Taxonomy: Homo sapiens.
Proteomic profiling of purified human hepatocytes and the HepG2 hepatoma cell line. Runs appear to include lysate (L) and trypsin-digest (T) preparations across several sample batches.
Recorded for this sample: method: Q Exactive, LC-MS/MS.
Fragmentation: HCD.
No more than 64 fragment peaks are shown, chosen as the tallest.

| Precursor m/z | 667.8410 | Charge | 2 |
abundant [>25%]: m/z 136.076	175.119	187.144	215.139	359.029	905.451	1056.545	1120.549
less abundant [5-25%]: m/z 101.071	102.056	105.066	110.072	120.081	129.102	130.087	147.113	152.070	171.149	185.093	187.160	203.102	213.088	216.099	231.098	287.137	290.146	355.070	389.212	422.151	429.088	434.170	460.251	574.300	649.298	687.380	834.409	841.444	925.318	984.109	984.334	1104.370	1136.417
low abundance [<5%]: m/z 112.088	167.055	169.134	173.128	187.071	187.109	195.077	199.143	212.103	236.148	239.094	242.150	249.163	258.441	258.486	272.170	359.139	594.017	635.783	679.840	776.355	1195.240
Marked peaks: 175.119 -> y1 +R; 290.146 -> y2 +D; 389.212 -> y3 +V; 460.251 -> y4 +A; 574.300 -> y5 +N; 687.380 -> y6 +L; 834.409 -> y7 +M(+15.99); 905.451 -> y8 +A; 1120.549 -> y10 +SQ; 215.139 -> b2 +TI; 1056.545 -> y10-CH4SO; 187.144 -> a2; 287.137 -> int. SQA; 434.170 -> int. SQAM(+15.99); 101.071 -> imm. Q; 112.088 -> imm. R-NH3
Sequences that fit:
  TISQAM(+15.99)LNAVDR 0.99
Chemical formula: C54H95N17O20S
Intensity explained: 46%
Cleavages seen: 9 of 11
From protein: Proteasome subunit beta type-3 (PSMB3, P49720)
Location: 166-177
Protein's organism: Homo sapiens
Precursor neutral mass: 1333.667 Da
Order not fixed by the main ion series: T1-I2, S3-Q4